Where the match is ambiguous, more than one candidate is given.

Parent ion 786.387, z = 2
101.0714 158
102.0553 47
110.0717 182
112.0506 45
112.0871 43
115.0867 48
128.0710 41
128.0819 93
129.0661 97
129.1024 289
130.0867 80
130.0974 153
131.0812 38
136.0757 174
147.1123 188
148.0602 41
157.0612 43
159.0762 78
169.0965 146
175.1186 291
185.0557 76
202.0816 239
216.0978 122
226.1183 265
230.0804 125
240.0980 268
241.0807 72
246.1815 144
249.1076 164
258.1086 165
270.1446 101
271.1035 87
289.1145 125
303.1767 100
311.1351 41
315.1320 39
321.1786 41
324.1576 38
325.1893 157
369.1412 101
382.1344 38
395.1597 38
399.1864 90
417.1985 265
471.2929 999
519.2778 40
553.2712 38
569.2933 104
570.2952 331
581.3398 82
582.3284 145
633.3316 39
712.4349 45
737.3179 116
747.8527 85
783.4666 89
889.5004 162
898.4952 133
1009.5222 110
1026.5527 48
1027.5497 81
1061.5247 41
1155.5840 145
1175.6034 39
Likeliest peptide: SNSQEQDALQPQVK [confident]
Modifications: none | Molecular formula: C64H106N20O26 | Share of listed intensity explained: 41% | Backbone bonds with an ion: 10 of 13 | Protein match: Twenty-four, isoform B (tyf, Q9W4M7) | Taxon: Drosophila melanogaster | Residues the ladder does not order: S1-N2, L9-Q10, P11-Q12
Marked peaks: 147.11 = y1; 246.18 = y2; 471.29 = y4; 712.43 = y6; 783.47 = y7; 898.50 = y8; 1026.55 = y9; 1155.58 = y10; 202.08 = b2; 289.11 = b3; 129.10 = y1-H2O; 130.09 = y1-NH3; 582.33 = y5-NH3; 1009.52 = y9-NH3; 569.29 = y10-H2O^2; 633.33 = y11-H2O^2; 185.06 = b2-NH3; 271.10 = b3-H2O; 101.07 = immonium Q; 102.06 = immonium E

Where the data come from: Biological source: Drosophila melanogaster. Digestion enzyme: trypsin. Instrument = Q Exactive; fragmentation = HCD.